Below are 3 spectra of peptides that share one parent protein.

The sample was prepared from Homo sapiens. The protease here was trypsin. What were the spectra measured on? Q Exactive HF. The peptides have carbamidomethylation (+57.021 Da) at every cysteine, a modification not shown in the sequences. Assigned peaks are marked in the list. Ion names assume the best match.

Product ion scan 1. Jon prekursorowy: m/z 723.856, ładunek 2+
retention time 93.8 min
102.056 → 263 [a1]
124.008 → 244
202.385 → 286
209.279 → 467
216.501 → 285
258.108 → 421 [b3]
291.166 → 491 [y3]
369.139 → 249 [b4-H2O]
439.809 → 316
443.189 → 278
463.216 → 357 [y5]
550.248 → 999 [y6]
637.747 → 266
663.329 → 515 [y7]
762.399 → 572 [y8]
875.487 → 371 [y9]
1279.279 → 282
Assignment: EGAEGQIVLSGDSGK (confident, 99%)

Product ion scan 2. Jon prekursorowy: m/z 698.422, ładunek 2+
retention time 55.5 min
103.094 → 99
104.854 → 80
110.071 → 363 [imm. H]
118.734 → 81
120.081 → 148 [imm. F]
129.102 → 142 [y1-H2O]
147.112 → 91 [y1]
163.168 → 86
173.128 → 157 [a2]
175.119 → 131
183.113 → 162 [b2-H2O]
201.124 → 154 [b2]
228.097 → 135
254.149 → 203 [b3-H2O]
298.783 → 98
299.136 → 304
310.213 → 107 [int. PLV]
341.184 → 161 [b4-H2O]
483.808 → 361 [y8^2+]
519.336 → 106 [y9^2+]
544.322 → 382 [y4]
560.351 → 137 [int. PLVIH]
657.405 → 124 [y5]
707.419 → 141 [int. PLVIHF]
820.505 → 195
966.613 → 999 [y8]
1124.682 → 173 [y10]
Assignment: LSASAPLVIHFLK (confident, 99%)

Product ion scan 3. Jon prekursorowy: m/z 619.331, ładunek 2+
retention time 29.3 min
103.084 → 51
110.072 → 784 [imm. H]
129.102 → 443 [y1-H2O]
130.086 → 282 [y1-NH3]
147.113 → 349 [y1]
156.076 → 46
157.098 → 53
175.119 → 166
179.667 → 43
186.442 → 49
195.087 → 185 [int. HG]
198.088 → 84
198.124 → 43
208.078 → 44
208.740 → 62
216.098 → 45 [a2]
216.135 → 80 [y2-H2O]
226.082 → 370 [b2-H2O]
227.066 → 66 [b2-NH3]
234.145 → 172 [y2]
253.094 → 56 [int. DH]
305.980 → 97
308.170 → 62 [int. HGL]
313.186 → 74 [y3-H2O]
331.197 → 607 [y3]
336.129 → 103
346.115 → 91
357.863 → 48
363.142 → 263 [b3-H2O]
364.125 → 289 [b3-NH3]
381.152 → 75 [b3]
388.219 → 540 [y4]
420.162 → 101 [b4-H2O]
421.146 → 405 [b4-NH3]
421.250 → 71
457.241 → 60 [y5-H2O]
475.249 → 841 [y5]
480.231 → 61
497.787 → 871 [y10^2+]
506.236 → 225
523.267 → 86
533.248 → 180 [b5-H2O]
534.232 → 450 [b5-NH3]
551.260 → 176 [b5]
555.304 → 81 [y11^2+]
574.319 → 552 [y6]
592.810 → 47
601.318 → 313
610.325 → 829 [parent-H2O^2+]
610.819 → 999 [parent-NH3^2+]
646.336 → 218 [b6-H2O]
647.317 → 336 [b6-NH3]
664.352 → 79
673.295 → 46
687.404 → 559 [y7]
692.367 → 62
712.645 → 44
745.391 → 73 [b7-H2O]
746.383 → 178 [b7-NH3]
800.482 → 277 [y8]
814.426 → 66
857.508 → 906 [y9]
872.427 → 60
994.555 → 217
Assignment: QDHGLIVSGPSK (confident, 99%)

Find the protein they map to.
Cadherin-16 (CDH16, O75309).

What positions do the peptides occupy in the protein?
EGAEGQIVLSGDSGK (49-63), LSASAPLVIHFLK (646-658), QDHGLIVSGPSK (680-691).

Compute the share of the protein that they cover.
covered=40; length=829 residues; coverage=5%